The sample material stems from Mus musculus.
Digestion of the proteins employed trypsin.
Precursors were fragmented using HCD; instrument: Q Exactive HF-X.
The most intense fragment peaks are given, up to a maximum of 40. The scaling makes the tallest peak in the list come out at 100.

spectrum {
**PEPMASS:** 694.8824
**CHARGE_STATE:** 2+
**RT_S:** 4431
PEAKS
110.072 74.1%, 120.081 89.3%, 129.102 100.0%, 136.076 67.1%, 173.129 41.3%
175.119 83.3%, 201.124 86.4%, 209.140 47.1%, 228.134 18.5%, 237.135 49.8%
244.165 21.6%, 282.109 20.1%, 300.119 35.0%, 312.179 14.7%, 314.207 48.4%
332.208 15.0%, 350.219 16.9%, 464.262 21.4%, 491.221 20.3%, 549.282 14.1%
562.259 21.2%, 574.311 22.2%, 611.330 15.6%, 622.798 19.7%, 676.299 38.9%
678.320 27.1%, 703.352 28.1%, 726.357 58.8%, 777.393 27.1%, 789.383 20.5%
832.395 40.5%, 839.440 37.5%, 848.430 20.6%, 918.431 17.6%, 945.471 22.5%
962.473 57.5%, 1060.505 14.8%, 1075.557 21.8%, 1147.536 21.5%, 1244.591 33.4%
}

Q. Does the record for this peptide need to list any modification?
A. The answer is no.

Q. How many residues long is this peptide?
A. Residue count: 13.

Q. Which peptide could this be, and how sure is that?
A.
1. SLLINAVEASCIR (confident)

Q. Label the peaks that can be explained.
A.
ion	m/z
b2	201.124
y1	175.119
y9	962.473
b3	314.207
a2	173.129
y7	777.393
y6	678.320
y10	1075.557
y8	848.430
y5	549.282
Likely co-fragmented peptide: HVINFDLPSDIEEYVHR (3+, m/z 695.01): b2 237.135, y2 312.179, b3 350.219, b4 464.262, y4 574.311, b5 611.330, y5 703.352, b6 726.357, y6 832.395, b7 839.440, y8 1060.505, y9 1147.536, y10 1244.591